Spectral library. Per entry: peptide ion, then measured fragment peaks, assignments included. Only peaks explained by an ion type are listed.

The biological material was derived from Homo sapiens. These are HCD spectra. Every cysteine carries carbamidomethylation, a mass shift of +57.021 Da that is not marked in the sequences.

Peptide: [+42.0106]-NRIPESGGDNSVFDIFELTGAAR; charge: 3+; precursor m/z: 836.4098
1) 175.118   130 "y1+"
2) 229.129   29 "y2-NH3+"
3) 233.164   36 "internal IF-CO"
4) 246.154   72 "y2+"
5) 249.122   32 "internal FE-CO"
6) 261.158   40 "internal IF"
7) 263.102   71 "internal FD"
8) 277.117   90 "internal FE"
9) 295.149   34 "b2-H2O+"
10) 313.160   180 "b2+"
11) 317.192   60 "y3+"
12) 362.169   40 "internal VFD"
13) 374.212   409 "y4+"
14) 376.181   46 "internal FDI"
15) 390.201   30 "internal IFE"
16) 398.250   70 "a3+"
17) 426.243   638 "b3+"
18) 475.259   426 "y5+"
19) 543.200   44 "internal PESGGD"
20) 576.254   347 "b11-H2O++"
21) 585.260   253 "b11++"
22) 588.344   403 "y6+"
23) 625.789   76 "b12-H2O++"
24) 652.339   225 "b5+"
25) 699.378   52 "y7-H2O+"
26) 717.384   507 "y7+"
27) 721.359   32 "b6-H2O+"
28) 739.370   100 "b6+"
29) 765.842   33 "b14++"
30) 766.337   55 "b14++ M+1"
31) 796.393   79 "b7+"
32) 846.439   36 "y8-H2O+"
33) 853.409   80 "b8+"
34) 864.452   1000 "y8+"
35) 968.437   264 "b9+"
36) 977.536   271 "y9+"
37) 1082.478   115 "b10+"
38) 1092.563   403 "y10+"
39) 1151.500   285 "b11-H2O+"
40) 1169.511   230 "b11+"
41) 1221.617   36 "y11-H2O+"
42) 1222.606   38 "y11-NH3+"
43) 1239.630   764 "y11+"
44) 1251.558   37 "b12-NH3+"
45) 1268.579   242 "b12+"
46) 1338.691   70 "y12+"
47) 1415.649   70 "b13+"
48) 1513.639   52 "b14-NH3+"
49) 1530.677   234 "b14+"
50) 1531.674   243 "b14+ M+1"
51) 1643.759   45 "b15+"
Estimated probability: 99%

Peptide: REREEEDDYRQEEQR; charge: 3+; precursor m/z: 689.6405
1) 175.118   27 "y1+"
2) 286.152   21 "b2+"
3) 303.176   194 "y2+"
4) 432.214   29 "y3+"
5) 472.707   42 "b7++"
6) 504.745   781 "y7++"
7) 530.220   43 "b8++"
8) 562.256   204 "y8++"
9) 619.773   40 "y9++"
10) 683.636   389 "prec-H2O+++"
11) 683.968   1000 "prec-NH3+++"
12) 829.382   43 "b6+"
13) 882.874   47 "b13++"
14) 944.409   112 "b7+"
15) 1041.407   37 "b8-H2O+"
16) 1059.425   150 "b8+"
Estimated probability: 99%

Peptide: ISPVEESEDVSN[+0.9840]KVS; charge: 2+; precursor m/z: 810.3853
1) 102.055   236 "immonium E"
2) 173.128   242 "a2+"
3) 201.123   285 "b2+"
4) 205.119   104 "y2+"
5) 326.169   176 "internal PVE"
6) 331.161   201 "internal SN[+0.9840]K"
7) 430.231   102 "y4-H2O+"
8) 448.239   129 "y4+"
9) 455.213   83 "internal PVEE"
10) 535.275   179 "y5+"
11) 542.244   78 "internal PVEES"
12) 634.334   72 "y6+"
13) 701.320   170 "y13-H2O++"
14) 710.327   1000 "y13++"
15) 732.336   174 "y7-NH3+"
16) 753.842   163 "y14++"
17) 801.368   87 "prec-H2O++"
18) 878.394   84 "y8+"
19) 965.439   147 "y9+"
20) 1094.481   166 "y10+"
21) 1223.531   274 "y11+"
22) 1322.570   79 "y12+"
23) 1419.656   121 "y13+"
Estimated probability: 99%